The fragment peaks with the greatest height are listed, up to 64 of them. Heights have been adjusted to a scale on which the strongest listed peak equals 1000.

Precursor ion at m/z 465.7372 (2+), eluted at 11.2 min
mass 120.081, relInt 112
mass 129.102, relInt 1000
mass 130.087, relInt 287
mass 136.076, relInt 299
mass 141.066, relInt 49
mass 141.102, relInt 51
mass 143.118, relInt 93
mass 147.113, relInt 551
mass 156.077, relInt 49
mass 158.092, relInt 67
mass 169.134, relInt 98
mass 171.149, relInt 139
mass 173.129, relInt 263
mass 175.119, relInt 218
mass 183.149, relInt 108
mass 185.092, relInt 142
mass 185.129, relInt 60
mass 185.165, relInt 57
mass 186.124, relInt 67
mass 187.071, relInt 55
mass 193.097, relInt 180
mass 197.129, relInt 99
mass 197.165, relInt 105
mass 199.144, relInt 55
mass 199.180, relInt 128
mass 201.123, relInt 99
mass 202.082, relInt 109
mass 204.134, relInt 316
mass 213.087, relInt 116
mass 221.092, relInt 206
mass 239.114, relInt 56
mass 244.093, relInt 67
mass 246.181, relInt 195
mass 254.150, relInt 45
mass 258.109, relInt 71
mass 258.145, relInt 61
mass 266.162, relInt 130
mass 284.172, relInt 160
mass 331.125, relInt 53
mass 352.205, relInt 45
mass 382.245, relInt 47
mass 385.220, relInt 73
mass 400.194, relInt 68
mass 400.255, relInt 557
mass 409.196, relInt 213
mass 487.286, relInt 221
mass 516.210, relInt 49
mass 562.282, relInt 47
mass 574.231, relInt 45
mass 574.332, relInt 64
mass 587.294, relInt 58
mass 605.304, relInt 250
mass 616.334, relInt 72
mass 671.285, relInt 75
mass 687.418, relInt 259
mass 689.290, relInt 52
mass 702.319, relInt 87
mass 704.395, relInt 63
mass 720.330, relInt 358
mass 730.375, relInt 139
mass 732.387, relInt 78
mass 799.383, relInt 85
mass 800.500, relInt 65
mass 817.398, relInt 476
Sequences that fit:
1) LPDGYTHK (0.99)
Modified residues: none; Formula: C42H63N11O13; Monoisotopic mass: 929.4607 Da; Mass error: -0.9 ppm; Intensity explained: 38%; Backbone bonds with an ion: 6 of 7; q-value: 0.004
Marked peaks: y1 at 147.113 | y2 at 284.172 | y3 at 385.220 | y5 at 605.304 | y6 at 720.330 | y7^2 at 409.196 | y1-H2O at 129.102 | y1-NH3 at 130.087 | y2-H2O at 266.162 | y5-H2O at 587.294 | y6-H2O at 702.319 | y7-H2O^2 at 400.194 | a2 at 183.149 | immonium Y at 136.076

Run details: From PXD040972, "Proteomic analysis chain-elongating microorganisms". Sample conditions: organism: Clostridium kluyveri-dominated enrichment culture; material: cell pellet; medium: mineral medium. Proteins were subjected to digestion with trypsin. The spectra come from Q Exactive, and fragmentation was by HCD.